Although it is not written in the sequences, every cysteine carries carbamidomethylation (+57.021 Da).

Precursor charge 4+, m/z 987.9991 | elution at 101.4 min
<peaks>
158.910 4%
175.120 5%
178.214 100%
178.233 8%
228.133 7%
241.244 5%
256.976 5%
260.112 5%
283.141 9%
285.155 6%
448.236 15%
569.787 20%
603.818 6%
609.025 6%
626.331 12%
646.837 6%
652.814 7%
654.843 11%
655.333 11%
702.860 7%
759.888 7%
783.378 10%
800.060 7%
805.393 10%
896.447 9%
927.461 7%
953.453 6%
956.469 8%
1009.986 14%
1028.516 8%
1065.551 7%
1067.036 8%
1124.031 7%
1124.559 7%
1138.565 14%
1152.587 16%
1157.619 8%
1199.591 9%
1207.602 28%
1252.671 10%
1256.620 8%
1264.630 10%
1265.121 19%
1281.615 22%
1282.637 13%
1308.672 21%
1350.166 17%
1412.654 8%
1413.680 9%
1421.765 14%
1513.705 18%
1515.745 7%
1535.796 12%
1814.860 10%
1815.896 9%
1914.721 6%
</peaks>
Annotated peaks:
- 175.120: y1
- 228.133: internal NL
- 283.141: internal NPA
- 285.155: internal NLG
- 448.236: y3
- 569.787: b9^2+
- 626.331: b10^2+
- 654.843: b11^2+
- 702.860: b12-17^2+
- 759.888: b13-17^2+
- 783.378: b6
- 805.393: y20^3+
- 896.447: b7
- 1009.986: y16^2+
- 1065.551: y7
- 1138.565: b9
- 1152.587: y8
- 1207.602: y20^2+
- 1264.630: y21^2+
- 1265.121: y21^2+ M+1
- 1281.615: y9
- 1308.672: b11
- 1412.654: y10
- 1421.765: b12
- 1513.705: y11
- 1535.796: b13
- 1814.860: y14
Suggested sequence: FQEHLQLQNLGINPANIGFSTLTMESDK(+114.04)FICIR (prob. 0.99)
Modifications: a diglycine remnant of ubiquitin on K28
Molecular formula: C174H274N48O53S2
Calculated mass: 3947.9662 Da
Mass error: +0.3 ppm
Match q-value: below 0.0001
Taxon: Homo sapiens
Neutral mass: 3947.967 Da
Residues the ladder does not order: F1-Q6, Q8-N9, P14-I17, G18-F19, S20-L22, D27-I30, C31-I32

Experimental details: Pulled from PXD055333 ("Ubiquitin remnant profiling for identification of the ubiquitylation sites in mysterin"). Sample organism: Homo sapiens. Conditions of this sample: strain: HEK293T; material: cells; genotype: mysterin wild type overexpression; extract: K-ε-GG ubiquitin remnant peptide enrichment. The proteins were cleaved with trypsin. The spectra come from Orbitrap Fusion Lumos, and fragmentation was by HCD.